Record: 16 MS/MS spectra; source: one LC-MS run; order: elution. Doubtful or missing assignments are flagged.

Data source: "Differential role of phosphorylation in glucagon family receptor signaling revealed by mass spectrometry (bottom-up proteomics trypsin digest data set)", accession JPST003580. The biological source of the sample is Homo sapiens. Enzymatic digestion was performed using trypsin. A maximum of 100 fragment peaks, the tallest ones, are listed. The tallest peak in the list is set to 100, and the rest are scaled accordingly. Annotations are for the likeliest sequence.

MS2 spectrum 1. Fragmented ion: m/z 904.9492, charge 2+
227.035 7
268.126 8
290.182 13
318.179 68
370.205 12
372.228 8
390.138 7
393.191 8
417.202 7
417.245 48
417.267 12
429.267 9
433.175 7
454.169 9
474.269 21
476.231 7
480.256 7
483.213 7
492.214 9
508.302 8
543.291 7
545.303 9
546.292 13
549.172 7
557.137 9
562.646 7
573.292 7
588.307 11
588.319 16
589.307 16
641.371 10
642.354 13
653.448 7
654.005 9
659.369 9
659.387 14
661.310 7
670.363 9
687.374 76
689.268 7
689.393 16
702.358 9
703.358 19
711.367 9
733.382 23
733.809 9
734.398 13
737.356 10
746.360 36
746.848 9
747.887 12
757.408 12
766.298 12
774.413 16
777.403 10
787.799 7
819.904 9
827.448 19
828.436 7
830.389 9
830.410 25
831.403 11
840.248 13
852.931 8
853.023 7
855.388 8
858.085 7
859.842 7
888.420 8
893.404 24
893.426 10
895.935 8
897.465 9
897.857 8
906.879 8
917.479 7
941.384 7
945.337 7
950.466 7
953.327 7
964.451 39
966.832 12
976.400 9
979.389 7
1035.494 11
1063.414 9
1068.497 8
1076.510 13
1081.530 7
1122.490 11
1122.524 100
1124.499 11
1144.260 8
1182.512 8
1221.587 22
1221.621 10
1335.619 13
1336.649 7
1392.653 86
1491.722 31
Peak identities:
y4: 545.303
y6: 733.382
y7: 893.404
y8: 964.451
y9: 1035.494
y10: 1122.524
y11: 1221.587
y12: 1335.619
y14: 1491.722
y14^2+: 746.360
y15^2+: 819.904
b2: 318.179
b3: 417.245
b4: 474.269
b5: 588.319
b6: 687.374
b7: 774.413
b10: 1076.510
b13: 1392.653
y14-18^2+: 737.356
b6-17: 670.363
b8-18: 827.448
b8-17: 828.436
a2: 290.182
a6: 659.387
precursor-18^2+: 895.935
internal-VGNV: 370.205
Proposed peptide: [+57.0215]-IFVGNVSAAC[+57.0215]TSQELR
Probability correct: 80%

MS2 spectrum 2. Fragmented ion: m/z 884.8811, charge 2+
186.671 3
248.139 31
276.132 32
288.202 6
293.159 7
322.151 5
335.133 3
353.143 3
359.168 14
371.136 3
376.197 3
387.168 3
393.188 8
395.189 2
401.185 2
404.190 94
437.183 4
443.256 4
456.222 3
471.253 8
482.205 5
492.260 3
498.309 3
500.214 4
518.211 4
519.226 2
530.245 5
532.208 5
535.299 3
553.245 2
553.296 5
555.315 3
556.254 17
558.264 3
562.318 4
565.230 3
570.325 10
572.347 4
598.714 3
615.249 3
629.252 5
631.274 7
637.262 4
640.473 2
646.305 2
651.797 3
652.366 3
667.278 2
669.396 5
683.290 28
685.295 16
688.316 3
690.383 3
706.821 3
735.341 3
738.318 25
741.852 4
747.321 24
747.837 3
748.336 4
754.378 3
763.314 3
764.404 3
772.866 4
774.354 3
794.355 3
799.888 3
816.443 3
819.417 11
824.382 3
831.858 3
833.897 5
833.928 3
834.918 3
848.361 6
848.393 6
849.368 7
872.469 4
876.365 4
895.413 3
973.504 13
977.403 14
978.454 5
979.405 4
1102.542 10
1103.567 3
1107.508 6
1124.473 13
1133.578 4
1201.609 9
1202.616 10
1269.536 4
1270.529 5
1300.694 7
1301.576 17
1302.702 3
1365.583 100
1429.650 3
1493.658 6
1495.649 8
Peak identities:
y2: 322.151
y3: 393.188
y4: 556.254
y5: 685.295
y6: 848.361
y7: 977.403
y8: 1124.473
y11: 1365.583
y11^2+: 683.290
y12: 1493.658
y12^2+: 747.321
b2: 276.132
b3: 404.190
b5: 558.264
y5-18: 667.278
y11-64: 1301.576
y12-18^2+: 738.318
b3-17: 387.168
b7-18: 774.354
a2: 248.139
a3: 376.197
precursor-17^2+: 876.365
Proposed peptide: [+57.0215]-FAQPGSFEYEYAM[+15.9949]R
Probability correct: 75%

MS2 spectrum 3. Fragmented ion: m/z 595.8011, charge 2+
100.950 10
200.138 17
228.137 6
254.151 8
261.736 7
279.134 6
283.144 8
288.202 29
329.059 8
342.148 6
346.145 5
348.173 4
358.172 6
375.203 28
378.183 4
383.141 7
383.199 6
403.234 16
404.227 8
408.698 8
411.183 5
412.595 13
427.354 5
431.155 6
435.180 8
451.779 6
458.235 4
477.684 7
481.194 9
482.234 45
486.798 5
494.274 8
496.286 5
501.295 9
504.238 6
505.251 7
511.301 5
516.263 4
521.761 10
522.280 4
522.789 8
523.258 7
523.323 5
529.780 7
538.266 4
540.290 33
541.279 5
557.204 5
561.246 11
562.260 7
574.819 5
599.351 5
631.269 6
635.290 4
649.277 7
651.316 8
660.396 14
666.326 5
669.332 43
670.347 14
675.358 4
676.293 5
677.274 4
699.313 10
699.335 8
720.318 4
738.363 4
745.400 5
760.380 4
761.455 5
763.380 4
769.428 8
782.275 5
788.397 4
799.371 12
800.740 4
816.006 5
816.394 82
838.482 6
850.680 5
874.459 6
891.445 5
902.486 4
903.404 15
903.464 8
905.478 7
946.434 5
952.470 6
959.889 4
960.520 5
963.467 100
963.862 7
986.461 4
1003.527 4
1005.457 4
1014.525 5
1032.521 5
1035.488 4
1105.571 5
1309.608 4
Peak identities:
y2: 288.202
y3: 403.234
y4: 540.290
y5: 669.332
y6: 816.394
y6^2+: 408.698
y7: 963.467
y7^2+: 482.234
b2: 228.137
b3: 375.203
b4: 522.280
b5: 651.316
b7: 903.404
y4-17: 523.258
y6-17: 799.371
y7-17: 946.434
y8-18^2+: 529.780
a2: 200.138
a4: 494.274
internal-FFEH: 561.246
Proposed peptide: [+57.0215]-GLFFEHDLR
Probability correct: 70%

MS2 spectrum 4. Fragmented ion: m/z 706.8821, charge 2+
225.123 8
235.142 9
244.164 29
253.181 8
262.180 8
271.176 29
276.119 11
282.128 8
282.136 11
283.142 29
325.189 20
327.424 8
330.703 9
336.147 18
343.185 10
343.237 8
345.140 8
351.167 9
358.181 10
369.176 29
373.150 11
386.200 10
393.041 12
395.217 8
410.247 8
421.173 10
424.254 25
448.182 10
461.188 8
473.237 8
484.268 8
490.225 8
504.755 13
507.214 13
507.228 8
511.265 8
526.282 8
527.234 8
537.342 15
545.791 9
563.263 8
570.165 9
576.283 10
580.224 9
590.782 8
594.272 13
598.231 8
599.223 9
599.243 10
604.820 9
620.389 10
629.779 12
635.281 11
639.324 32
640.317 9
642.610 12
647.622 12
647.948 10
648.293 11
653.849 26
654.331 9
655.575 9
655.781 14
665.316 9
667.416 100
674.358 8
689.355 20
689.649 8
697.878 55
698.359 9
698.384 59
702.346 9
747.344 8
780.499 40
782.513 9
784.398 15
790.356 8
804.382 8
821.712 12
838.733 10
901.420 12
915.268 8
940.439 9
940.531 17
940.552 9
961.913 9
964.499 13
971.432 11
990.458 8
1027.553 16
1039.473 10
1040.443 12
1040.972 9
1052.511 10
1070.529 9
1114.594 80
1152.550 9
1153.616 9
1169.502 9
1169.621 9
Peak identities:
y2: 244.164
y3: 343.237
y6: 667.416
y7: 780.499
y8: 940.531
y9: 1027.553
y10: 1114.594
b3: 386.200
b4: 473.237
b9: 1070.529
b3-17: 369.176
b9-18: 1052.511
a2: 271.176
precursor-18^2+: 697.878
precursor-17^2+: 698.359
internal-LPN: 325.189
internal-PNIV: 424.254
precursor-18^2+ iso1: 698.384
Proposed peptide: [+57.0215]-QLSSC[+57.0215]LPNIVPK
Probability correct: 70%

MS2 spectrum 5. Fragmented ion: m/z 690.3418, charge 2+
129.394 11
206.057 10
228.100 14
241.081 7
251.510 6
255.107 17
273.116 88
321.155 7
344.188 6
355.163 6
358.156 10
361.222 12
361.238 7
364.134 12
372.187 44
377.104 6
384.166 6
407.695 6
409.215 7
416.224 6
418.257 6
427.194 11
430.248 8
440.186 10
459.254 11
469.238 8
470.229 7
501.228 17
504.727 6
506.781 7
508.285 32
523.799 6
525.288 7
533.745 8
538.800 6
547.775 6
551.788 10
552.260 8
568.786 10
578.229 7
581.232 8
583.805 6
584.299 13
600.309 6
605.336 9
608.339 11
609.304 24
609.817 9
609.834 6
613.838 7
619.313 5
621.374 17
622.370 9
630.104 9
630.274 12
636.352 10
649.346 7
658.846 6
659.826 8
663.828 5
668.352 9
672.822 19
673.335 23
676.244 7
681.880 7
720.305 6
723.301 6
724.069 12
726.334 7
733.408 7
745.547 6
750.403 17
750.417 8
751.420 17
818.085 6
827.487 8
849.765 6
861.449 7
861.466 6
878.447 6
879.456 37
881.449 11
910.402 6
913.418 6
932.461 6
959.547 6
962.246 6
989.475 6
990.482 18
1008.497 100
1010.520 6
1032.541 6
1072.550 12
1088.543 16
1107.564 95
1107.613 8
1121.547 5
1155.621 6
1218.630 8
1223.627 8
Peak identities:
y3: 361.222
y4: 508.285
y5: 621.374
y6: 750.417
y7: 879.456
y8: 1008.497
y9: 1107.564
b2: 273.116
b3: 372.187
b4: 501.228
b5: 630.274
y7-18: 861.449
y8-18: 990.482
y10-18^2+: 609.304
b2-18: 255.107
b3-17: 355.163
a3: 344.188
Proposed peptide: [+57.0215]-SQVEEELFSVR
Probability correct: 75%

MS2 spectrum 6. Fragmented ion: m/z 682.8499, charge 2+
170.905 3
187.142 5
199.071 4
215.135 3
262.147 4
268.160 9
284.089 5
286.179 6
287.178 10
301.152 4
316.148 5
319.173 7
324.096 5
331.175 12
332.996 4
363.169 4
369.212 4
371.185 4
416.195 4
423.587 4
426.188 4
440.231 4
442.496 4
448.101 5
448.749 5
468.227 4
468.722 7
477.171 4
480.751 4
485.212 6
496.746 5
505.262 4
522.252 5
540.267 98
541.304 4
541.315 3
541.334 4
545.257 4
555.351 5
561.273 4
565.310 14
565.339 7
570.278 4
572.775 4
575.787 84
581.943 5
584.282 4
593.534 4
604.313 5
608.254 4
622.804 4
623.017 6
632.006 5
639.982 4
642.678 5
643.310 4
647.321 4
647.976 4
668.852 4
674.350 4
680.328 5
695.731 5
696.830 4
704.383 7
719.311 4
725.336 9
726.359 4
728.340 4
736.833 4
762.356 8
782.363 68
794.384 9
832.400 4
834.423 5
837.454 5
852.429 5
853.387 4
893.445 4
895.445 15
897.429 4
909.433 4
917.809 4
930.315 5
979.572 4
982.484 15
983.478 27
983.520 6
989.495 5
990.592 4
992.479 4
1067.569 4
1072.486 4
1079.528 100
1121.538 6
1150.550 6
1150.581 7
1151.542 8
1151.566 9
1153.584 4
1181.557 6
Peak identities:
y2: 262.147
y3: 319.173
y5: 565.310
y6: 725.336
y6^2+: 363.169
y7: 782.363
y8: 895.445
y9: 982.484
y10: 1079.528
y10^2+: 540.267
y11: 1150.581
y11^2+: 575.787
b2: 215.135
b3: 286.179
b6-18: 565.339
a2: 187.142
precursor-17^2+: 674.350
internal-LAPS: 369.212
Proposed peptide: TLAPSLGC[+57.0215]FVGSR
Probability correct: 99%
Mods: carbamidomethylation on C8
Theoretical neutral mass: 1363.6918 Da
From protein: Translocator protein (TSPO, P30536)

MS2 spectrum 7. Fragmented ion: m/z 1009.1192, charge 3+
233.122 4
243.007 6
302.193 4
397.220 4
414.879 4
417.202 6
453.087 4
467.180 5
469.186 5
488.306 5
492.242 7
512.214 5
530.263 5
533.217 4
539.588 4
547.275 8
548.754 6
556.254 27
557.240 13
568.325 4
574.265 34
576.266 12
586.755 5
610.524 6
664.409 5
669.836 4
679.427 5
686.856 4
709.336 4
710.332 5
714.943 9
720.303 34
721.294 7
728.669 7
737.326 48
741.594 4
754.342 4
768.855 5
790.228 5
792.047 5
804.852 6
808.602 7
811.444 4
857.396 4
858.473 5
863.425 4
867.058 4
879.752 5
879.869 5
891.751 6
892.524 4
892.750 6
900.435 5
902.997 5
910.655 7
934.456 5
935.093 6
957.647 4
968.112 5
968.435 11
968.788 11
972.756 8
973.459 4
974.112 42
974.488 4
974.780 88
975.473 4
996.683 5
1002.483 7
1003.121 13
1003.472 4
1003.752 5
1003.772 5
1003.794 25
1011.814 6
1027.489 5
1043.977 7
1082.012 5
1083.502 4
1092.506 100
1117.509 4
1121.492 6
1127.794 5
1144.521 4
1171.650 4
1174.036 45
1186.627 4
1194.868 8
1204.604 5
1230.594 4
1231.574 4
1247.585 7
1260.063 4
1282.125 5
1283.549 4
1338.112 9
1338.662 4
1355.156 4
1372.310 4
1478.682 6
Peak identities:
y7: 934.456
y16^2+: 1003.472
b5: 574.265
b6: 737.326
b10: 1121.492
b5-18: 556.254
b5-17: 557.240
b6-17: 720.303
a6: 709.336
precursor-18^3+: 1003.121
Proposed peptide: NMNTLYPDATPEELQAM[+57.0215]DNVC[+57.0215]IIC[+57.0215]R
Probability correct: 25%
Close rivals: NMNTLYPDATPEELQAMD[+57.0215]NVC[+57.0215]IIC[+57.0215]R - 5%
The doubt is over which residue is modified.

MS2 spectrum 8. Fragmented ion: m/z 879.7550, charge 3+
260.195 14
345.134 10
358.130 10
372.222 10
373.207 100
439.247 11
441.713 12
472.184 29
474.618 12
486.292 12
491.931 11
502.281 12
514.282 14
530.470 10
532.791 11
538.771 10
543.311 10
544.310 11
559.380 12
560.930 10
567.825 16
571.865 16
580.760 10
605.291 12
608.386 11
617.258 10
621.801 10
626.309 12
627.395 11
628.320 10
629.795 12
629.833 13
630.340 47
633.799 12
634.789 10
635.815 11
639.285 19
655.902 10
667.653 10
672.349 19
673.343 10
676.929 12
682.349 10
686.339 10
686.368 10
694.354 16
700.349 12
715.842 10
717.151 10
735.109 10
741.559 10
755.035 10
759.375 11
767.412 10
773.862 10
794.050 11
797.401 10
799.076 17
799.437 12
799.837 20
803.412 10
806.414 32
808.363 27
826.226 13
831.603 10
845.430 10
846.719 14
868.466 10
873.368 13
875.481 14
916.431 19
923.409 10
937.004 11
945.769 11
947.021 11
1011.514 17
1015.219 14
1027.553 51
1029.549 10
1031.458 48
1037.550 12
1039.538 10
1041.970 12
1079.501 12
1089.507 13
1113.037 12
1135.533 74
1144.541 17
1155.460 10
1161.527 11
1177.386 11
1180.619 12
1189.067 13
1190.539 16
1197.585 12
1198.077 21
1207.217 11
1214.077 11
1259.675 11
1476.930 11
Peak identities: -
Proposed peptide: unidentified

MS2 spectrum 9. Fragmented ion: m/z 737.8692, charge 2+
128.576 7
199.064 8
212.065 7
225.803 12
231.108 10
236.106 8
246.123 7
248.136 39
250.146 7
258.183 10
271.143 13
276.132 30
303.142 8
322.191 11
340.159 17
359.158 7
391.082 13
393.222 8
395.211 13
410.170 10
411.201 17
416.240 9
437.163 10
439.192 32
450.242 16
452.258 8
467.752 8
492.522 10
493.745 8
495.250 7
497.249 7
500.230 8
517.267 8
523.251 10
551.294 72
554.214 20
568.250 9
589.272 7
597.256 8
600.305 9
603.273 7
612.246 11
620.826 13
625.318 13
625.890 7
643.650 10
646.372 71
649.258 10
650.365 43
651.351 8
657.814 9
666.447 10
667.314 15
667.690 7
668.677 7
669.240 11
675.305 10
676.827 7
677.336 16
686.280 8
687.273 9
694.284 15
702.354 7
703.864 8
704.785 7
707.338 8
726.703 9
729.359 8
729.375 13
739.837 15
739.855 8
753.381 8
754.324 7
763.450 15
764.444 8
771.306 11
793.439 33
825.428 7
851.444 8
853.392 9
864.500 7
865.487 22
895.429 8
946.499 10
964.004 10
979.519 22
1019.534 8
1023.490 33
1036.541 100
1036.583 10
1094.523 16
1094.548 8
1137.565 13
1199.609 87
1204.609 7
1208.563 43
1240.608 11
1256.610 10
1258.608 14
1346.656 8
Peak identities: -
Proposed peptide: none found

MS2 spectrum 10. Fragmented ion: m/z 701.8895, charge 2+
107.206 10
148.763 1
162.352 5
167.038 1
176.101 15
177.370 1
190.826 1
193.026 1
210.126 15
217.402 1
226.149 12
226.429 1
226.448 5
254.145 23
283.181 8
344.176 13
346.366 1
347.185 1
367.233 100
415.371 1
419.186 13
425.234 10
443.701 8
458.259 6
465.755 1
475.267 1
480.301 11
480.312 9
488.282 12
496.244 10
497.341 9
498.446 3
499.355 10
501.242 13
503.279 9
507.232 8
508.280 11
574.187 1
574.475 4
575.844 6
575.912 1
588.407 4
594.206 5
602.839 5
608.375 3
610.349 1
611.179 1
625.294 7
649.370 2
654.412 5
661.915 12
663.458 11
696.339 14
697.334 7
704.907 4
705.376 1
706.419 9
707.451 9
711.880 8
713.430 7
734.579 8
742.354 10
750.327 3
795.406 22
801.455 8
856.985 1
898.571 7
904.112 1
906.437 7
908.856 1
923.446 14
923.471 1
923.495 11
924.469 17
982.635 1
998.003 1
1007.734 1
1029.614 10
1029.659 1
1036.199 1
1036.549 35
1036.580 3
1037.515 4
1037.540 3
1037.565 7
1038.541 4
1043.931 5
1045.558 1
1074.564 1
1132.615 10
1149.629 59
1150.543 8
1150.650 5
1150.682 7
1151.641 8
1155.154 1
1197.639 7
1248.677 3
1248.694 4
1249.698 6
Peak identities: -
Proposed peptide: not identified

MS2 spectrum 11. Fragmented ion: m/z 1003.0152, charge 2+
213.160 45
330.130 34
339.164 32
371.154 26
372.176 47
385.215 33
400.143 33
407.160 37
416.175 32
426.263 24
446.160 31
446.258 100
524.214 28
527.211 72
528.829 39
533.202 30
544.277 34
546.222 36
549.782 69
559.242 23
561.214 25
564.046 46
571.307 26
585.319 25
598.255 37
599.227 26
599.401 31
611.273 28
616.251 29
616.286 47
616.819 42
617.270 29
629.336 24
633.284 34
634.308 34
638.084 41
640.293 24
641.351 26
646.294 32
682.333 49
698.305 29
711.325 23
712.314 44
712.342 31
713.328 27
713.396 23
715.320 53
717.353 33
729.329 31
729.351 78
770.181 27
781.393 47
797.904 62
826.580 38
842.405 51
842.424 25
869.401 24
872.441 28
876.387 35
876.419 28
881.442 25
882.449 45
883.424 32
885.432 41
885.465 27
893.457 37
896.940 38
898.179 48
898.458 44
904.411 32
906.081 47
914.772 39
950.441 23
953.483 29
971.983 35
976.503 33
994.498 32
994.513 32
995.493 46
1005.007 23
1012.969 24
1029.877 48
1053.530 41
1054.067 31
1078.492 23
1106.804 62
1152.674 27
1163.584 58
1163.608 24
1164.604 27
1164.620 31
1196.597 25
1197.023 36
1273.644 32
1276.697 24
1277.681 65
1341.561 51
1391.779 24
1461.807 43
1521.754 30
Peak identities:
y4: 446.258
y11: 1163.608
y12: 1276.697
b4: 416.175
b6: 616.251
b7: 729.351
b8: 842.424
b5-18: 527.211
b6-18: 598.255
b6-17: 599.227
b7-18: 711.325
b7-17: 712.314
b9-18: 881.442
precursor-17^2+: 994.498
y11 iso1: 1164.604
y11 iso1: 1164.620
Proposed peptide: QESAEAILGQNAAYLGELK
Probability correct: 60%

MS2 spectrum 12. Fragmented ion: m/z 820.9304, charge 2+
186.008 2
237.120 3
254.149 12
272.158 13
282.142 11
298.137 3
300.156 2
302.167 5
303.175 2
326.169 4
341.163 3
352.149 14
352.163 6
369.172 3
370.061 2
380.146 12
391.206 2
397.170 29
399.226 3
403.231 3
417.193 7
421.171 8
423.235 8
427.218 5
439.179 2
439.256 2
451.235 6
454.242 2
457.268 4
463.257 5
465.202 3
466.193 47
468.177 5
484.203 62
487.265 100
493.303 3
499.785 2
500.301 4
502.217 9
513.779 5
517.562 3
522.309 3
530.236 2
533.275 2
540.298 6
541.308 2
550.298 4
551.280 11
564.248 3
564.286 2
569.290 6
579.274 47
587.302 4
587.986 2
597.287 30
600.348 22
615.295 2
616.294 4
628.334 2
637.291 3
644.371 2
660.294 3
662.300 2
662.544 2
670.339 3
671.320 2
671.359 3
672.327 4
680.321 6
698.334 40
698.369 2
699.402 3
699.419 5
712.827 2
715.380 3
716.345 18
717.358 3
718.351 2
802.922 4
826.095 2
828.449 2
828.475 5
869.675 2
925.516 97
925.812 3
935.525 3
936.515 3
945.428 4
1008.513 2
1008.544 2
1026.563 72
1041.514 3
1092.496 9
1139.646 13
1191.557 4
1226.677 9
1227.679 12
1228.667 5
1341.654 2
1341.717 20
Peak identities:
y4: 487.265
y5: 600.348
y6: 699.419
y7: 828.449
y8: 925.516
y8^2+: 463.257
y9: 1026.563
y9^2+: 513.779
y10: 1139.646
y11: 1226.677
y12: 1341.717
y12^2+: 671.359
b2: 300.156
b4: 502.217
b5: 615.295
b6: 716.345
b9: 1041.514
y9-18: 1008.544
b2-18: 282.142
b3-18: 397.170
b4-18: 484.203
b5-18: 597.287
b6-18: 698.334
a2: 272.158
a5: 587.302
internal-PEV: 326.169
internal-PGW: 341.163
internal-SITP: 399.226
internal-TPEV: 427.218
internal-PEVL: 439.256
internal-LPGW: 454.242
y11 iso1: 1227.679
Proposed peptide: [+57.0215]-ELDSITPEVLPGWK
Probability correct: 45%
Close rivals: E[+57.0215]LDSITPEVLPGWK - 10%
The doubt is over which residue is modified.

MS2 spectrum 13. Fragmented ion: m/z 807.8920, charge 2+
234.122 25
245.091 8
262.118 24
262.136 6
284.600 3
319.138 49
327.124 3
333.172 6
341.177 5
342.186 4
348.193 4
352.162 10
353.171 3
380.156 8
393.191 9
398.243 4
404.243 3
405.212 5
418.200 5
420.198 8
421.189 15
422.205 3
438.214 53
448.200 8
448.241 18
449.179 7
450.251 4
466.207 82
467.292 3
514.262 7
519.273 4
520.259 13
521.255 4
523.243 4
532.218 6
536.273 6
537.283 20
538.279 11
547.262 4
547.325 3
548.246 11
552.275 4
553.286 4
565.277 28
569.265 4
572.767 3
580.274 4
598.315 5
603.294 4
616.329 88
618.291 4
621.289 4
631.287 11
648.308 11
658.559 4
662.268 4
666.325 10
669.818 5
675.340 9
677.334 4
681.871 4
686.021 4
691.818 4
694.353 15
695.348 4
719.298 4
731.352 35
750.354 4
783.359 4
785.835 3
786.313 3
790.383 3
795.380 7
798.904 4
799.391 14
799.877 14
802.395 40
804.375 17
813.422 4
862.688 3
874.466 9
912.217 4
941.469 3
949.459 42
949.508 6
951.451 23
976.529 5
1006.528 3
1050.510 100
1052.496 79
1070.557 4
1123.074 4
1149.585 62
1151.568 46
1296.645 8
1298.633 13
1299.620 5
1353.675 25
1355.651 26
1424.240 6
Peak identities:
y2: 262.136
y4: 448.241
y5: 519.273
y6: 616.329
y7: 731.352
y8: 802.395
y9: 949.459
y10: 1050.510
y11: 1149.585
y12: 1296.645
y13: 1353.675
y13^2+: 677.334
b2: 262.118
b3: 319.138
b4: 466.207
b5: 565.277
b6: 666.325
y6-18: 598.315
y8-17^2+: 393.191
b4-18: 448.200
b5-18: 547.262
b6-18: 648.308
b7-18: 795.380
a2: 234.122
a4: 438.214
a5: 537.283
precursor-17^2+: 799.391
internal-FVT: 348.193
internal-FGF: 352.162
internal-GFVT: 405.212
Proposed peptide: [+57.0215]-GFGFVTFADPASVDK
Probability correct: 70%

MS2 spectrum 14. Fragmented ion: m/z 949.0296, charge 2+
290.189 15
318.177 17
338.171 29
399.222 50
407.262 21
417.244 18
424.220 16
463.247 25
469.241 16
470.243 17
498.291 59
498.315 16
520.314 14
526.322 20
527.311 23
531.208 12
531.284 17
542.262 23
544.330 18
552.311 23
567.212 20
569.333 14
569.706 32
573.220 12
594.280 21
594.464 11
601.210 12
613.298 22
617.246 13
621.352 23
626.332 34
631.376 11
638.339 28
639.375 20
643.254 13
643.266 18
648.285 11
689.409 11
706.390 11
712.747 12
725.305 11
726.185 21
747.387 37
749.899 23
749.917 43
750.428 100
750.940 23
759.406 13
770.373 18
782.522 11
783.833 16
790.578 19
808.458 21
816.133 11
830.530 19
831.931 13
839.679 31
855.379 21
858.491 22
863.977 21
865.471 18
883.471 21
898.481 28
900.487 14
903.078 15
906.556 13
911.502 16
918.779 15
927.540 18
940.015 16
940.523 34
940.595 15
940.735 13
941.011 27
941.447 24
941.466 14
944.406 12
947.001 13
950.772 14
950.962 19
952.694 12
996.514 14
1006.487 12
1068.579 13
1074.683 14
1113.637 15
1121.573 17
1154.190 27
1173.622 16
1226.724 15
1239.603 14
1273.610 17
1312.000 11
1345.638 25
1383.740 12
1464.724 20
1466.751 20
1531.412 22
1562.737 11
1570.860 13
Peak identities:
y4: 544.330
y7: 900.487
y10^2+: 621.352
y13^2+: 749.917
y15^2+: 863.977
b3: 399.222
b4: 498.291
b5: 569.333
b8: 898.481
y4-18: 526.322
y4-17: 527.311
y7-17: 883.471
b6-18: 638.339
precursor-18^2+: 940.015
precursor-17^2+: 940.523
Proposed peptide: [+57.0215]-ILDVASLEVLNEVNRR
Probability correct: 90%
Mods: carbamidomethylation on the N-terminus
Theoretical neutral mass: 1896.0429 Da
From protein: Stalled ribosome sensor GCN1 (GCN1, Q92616)

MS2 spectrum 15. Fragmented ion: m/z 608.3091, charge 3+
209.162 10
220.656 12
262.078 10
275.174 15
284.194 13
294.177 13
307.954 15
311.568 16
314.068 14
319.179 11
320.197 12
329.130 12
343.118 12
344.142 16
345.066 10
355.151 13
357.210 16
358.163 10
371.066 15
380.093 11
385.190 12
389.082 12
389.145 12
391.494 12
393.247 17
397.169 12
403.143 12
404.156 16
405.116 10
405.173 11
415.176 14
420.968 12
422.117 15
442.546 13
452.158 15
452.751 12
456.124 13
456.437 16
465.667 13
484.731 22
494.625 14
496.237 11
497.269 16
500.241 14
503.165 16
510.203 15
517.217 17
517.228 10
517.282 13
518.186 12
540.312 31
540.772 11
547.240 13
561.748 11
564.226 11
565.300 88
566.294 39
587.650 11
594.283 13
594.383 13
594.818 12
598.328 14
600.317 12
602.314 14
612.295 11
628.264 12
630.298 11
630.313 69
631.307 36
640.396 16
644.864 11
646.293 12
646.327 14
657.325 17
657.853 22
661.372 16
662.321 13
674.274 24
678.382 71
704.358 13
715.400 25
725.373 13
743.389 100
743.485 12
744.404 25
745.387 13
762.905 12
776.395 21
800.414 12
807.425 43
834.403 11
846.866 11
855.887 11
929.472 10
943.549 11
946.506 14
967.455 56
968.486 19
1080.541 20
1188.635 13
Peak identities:
y2: 294.177
y3: 393.247
y5: 565.300
y6: 678.382
y7: 807.425
y8: 967.455
y9: 1080.541
y9^2+: 540.772
b4: 517.228
b5: 630.313
b6: 743.389
y11-18^2+: 644.864
b5-18: 612.295
b6-18: 725.373
b8-17^2+: 500.241
a6: 715.400
precursor-18^3+: 602.314
internal-DDI: 344.142
Proposed peptide: [+57.0215]-TKDDIIIC[+57.0215]EIGDVFK
Probability correct: 55%
Close rivals: TKD[+57.0215]DIIIC[+57.0215]EIGDVFK - 5%; TKDD[+57.0215]IIIC[+57.0215]EIGDVFK - 5%
The doubt is over which residue is modified.

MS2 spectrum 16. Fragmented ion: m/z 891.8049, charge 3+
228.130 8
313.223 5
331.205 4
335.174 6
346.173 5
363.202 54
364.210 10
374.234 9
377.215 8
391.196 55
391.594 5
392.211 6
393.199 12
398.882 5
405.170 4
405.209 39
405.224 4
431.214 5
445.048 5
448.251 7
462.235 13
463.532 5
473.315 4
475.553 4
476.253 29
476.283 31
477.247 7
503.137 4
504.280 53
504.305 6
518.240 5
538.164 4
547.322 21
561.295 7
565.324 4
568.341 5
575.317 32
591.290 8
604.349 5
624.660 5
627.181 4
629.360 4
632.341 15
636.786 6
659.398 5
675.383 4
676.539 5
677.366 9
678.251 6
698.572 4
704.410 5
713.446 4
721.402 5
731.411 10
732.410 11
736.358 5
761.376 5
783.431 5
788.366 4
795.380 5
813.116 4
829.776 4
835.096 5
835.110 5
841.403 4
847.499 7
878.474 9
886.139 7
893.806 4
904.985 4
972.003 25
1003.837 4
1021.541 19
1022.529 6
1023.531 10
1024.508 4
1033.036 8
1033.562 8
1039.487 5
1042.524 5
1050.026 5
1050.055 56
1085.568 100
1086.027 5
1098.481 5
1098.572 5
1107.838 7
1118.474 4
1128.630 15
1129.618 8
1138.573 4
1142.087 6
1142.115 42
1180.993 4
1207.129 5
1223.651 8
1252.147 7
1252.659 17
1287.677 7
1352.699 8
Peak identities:
y3: 374.234
y4: 473.315
y6: 659.398
y11: 1128.630
y13: 1352.699
y18^2+: 972.003
y19^2+: 1021.541
y20^2+: 1050.055
y21^2+: 1085.568
y22^2+: 1142.115
y23^2+: 1223.651
y24^2+: 1252.147
y25^2+: 1287.677
b4: 391.196
b5: 504.280
b6: 575.317
b7: 632.341
b8: 731.411
b9: 878.474
b24^2+: 1207.129
a4: 363.202
a5: 476.283
a6: 547.322
precursor-17^3+: 886.139
y24^2+ iso1: 1252.659
Proposed peptide: VAGYIAGVFC[+57.0215]AIVSHPADSVVSVLNK
Probability correct: 99%
Mods: carbamidomethylation on C10
Theoretical neutral mass: 2672.3996 Da
From protein: Solute carrier family 25 member 3 (SLC25A3, Q00325)